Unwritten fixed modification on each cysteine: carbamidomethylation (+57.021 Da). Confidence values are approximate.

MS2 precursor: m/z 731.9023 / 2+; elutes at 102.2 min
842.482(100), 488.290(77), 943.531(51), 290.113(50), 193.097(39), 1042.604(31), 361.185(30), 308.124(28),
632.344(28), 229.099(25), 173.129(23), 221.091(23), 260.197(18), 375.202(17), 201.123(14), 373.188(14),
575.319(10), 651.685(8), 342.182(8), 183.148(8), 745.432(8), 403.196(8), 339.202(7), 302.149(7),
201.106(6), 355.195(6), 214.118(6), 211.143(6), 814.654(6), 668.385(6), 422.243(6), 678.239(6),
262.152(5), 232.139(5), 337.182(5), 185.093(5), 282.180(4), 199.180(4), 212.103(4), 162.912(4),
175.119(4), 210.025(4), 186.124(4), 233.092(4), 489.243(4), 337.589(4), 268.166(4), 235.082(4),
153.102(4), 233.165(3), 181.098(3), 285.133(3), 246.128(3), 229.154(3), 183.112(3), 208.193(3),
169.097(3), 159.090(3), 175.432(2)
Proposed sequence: GYSIVTPLGSPMLK
Confidence in the match: very strong
Modifications: none
Molecular formula: C67H111N15O19S
Mass error: -0.1 ppm
Intensity explained: 74%
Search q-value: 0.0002
Fragment ions:
- y8, 842.482
- y4, 488.290
- y9, 943.531
- b3-H2O, 290.113
- a2, 193.097
- y10, 1042.604
- b3, 308.124
- y6, 632.344
- internal PM, 229.099
- internal SI-CO, 173.129
- b2, 221.091
- y2, 260.197
- internal SI, 201.123
- y5, 575.319
- internal PML, 342.182
- internal PL-CO, 183.148
- y7, 745.432
- b4-H2O, 403.196
- internal PM-CO, 201.106
- internal PLGS, 355.195
- internal PL, 211.143
- internal SP, 185.093
- internal PLG, 268.166
- internal SI-H2O, 183.112

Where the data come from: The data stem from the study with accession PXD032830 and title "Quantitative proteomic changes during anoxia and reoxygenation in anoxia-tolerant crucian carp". Conditions of this sample: organism: Carassius carassius. The sample was digested using trypsin. The instrument was Q Exactive.